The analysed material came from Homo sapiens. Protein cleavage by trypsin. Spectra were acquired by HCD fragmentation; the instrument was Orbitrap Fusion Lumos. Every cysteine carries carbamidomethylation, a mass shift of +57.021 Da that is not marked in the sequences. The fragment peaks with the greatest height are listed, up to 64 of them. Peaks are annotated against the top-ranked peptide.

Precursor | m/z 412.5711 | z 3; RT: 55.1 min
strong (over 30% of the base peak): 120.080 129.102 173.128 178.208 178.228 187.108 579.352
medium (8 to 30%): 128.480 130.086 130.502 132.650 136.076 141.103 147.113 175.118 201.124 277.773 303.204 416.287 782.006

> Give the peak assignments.
y1 147.113
y3 303.204
y4 416.287
y5 579.352
b2 201.124
y1-H2O 129.102
y1-NH3 130.086
a2 173.128
Y immonium 136.076

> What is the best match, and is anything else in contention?
SIDVK(gg)YIGVK, near certain, 99%

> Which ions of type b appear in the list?
b2.